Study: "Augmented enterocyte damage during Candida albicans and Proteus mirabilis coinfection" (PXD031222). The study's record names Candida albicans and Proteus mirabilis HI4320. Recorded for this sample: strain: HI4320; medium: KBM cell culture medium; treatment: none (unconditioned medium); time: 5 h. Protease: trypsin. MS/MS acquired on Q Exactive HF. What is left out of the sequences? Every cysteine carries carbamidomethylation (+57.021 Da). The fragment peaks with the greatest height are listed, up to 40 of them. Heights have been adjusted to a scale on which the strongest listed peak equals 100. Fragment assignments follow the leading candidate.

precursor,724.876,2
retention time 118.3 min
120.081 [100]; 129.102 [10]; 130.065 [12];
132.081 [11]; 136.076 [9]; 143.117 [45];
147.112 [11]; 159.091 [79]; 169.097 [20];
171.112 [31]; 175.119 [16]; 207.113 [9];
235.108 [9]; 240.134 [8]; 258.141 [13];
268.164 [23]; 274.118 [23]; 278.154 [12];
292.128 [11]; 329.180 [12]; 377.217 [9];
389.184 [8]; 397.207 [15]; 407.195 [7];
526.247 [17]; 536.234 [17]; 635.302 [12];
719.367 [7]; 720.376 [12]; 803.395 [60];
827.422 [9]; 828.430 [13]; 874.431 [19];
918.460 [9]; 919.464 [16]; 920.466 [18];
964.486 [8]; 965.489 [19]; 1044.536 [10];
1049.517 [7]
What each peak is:
mz,ion
120.081,imm. F
803.395,y7
143.117,a2
171.112,b2
268.164,internal-PAV
274.118,internal-FSG-H2O
169.097,internal-AP
874.431,y8
536.234,y4
526.247,internal-PAVEE
397.207,internal-PAVE
278.154,y2
635.302,y5
329.180,internal-SGLA
147.112,y1
292.128,internal-FSG
129.102,y1-H2O
1044.536,y10
207.113,internal-FS-CO
235.108,internal-FS
389.184,y3-H2O
240.134,internal-APA
407.195,y3
Best hit: AVFSGLAPAVEEMK
Est. probability: 0.98
Formula: C65H105N15O20S
Bond coverage: 9 of 13
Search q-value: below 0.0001
Protein: Pyridoxine 5'-phosphate synthase (pdxJ, B4F044)
Location: 222-235
Observed mass: 1447.737 Da
Order taken from the database: A1-V2, F3-S4, G5-L6, P8-A9